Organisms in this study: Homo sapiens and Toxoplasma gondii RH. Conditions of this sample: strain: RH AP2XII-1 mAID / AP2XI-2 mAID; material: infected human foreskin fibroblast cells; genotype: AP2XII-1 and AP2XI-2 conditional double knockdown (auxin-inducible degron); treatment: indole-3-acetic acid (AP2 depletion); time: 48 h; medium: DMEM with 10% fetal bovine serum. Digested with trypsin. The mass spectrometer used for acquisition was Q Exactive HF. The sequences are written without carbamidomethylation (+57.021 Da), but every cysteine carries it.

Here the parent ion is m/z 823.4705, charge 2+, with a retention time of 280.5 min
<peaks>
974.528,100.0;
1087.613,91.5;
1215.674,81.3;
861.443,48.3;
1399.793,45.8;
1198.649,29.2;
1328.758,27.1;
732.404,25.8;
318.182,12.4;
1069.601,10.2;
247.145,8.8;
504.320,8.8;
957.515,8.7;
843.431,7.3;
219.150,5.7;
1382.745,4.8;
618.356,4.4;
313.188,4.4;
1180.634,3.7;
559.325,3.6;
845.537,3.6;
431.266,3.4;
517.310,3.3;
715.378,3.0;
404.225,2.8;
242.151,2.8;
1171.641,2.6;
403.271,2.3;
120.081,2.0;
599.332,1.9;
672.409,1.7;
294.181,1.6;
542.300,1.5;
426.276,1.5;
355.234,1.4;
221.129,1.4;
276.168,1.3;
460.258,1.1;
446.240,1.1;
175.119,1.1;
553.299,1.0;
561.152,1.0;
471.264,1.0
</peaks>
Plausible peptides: {"FVALQILENTIQTR": "99%"}
Formula: C74H124N20O22; Share of listed intensity explained: 93%; Backbone bonds with an ion: 12 of 13; Protein match: Exportin, putative (BN1205_002330, B9QCZ2); Species: Toxoplasma gondii; Precursor neutral mass: 1644.926 Da; Order taken from the database: F1-V2
Annotation:
<peaks>
974.528,100.0 y8;
1087.613,91.5 y9;
1215.674,81.3 y10;
861.443,48.3 y7;
1399.793,45.8 y12;
1198.649,29.2 y10-17;
1328.758,27.1 y11;
732.404,25.8 y6;
318.182,12.4 b3;
1069.601,10.2 y9-18;
247.145,8.8 b2;
504.320,8.8 ?;
957.515,8.7 ?;
843.431,7.3 y7-18;
219.150,5.7 a2;
1382.745,4.8 ?;
618.356,4.4 y5;
313.188,4.4 int. ALQ;
1180.634,3.7 ?;
559.325,3.6 b5;
845.537,3.6 ?;
431.266,3.4 b4;
517.310,3.3 y4;
715.378,3.0 y6-17;
404.225,2.8 y3;
242.151,2.8 int. LQ;
1171.641,2.6 ?;
403.271,2.3 a4;
120.081,2.0 imm F;
599.332,1.9 y10-18^2+;
672.409,1.7 b6;
294.181,1.6 ?;
542.300,1.5 b5-17;
426.276,1.5 ?;
355.234,1.4 int. LQI;
221.129,1.4 ?;
276.168,1.3 y2;
460.258,1.1 ?;
446.240,1.1 ?;
175.119,1.1 y1;
553.299,1.0 ?;
561.152,1.0 ?;
471.264,1.0 ?
</peaks>